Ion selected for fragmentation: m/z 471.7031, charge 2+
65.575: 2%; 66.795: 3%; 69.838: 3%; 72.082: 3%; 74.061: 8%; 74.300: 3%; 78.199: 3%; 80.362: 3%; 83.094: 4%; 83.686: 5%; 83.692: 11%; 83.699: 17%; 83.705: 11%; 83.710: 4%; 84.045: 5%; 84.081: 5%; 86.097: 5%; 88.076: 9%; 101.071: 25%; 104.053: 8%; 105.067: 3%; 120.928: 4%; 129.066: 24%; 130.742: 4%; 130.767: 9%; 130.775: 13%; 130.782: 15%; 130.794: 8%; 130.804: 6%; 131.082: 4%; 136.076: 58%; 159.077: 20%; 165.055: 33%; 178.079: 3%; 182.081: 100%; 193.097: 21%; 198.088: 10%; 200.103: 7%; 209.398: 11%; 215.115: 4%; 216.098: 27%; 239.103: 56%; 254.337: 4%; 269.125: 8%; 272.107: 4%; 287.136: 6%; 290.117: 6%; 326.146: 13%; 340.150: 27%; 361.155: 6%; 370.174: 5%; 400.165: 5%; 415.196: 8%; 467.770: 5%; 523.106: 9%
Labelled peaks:
  182.081 y1
  239.103 y2
  340.150 y3
  129.066 b2
  216.098 b3
  415.196 b5
  198.088 b3-H2O
  326.146 b4-H2O
  101.071 a2
  131.082 int AS-CO
  159.077 int AS
  200.103 int QA
  269.125 int ASQ-H2O
  272.107 int GMT-H2O
  287.136 int ASQ
  290.117 int GMT
  361.155 int AGMT
  74.061 T immonium
  84.045 Q-NH3 immonium
  104.053 M immonium
  136.076 Y immonium
Putative peptide: GASQAGMTGY
How sure: near certain
Other possibilities: n/a
PTMs: none
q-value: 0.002
Neutral mass: 941.392 Da
Residues whose order the peaks leave open: G1-A2, Q4-A5, G6-M7

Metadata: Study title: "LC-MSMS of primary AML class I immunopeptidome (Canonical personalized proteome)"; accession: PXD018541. Sample source (organism): Homo sapiens. About 98 million thawed leukemic blasts were snap-frozen. MHC class I peptides were immunopurified and analysed by label-free LC-MS/MS on a Q Exactive HF, mostly in two technical replicates per sample. Recorded for this sample: material: leukemic blasts; clinical group: acute myeloid leukemia; extract: MHC class I peptides. No protease step here; the peptides were measured undigested. Instrument of acquisition: Q Exactive HF.